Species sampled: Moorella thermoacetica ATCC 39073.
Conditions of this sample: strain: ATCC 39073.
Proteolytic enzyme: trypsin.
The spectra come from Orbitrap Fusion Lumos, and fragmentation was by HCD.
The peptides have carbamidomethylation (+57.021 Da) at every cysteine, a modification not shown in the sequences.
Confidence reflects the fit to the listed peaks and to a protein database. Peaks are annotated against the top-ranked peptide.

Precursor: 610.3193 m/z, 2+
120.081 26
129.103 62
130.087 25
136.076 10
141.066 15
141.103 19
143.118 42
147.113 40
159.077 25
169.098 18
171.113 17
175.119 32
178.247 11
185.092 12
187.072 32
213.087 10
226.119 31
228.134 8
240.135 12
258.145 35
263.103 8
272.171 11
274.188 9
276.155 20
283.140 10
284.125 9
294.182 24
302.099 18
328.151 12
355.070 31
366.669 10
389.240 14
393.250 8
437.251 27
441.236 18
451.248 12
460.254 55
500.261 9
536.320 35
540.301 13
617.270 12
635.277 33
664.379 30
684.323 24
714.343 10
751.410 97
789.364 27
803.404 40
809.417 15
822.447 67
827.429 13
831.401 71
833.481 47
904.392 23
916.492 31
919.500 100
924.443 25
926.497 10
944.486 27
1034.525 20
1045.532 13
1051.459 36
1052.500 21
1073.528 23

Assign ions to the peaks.
147.113 y1+ +K; 276.155 y2+ +E; 389.240 y3+ +I; 833.481 y7+; 635.277 b5+; 366.669 b6++ +P; 831.401 b7+ +V; 944.486 b8+ +I; 1073.528 b9+ +E; 129.103 y1-H2O+; 130.087 y1-NH3+; 258.145 y2-H2O+; 617.270 b5-H2O+; 803.404 a7+; 916.492 a8+; 1045.532 a9+; 120.081 immonium F

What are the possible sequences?
N(deam)RDFTPVIEK
How sure: 0.95

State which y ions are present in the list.
y1, y2, y3 and y7.

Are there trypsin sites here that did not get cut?
Yes, 1; the enzyme did not cut after R2.

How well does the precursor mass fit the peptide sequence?
The theoretical m/z is 610.3195, which gives an error of -0.3 ppm.

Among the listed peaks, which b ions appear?
b5, b6, b7, b8 and b9.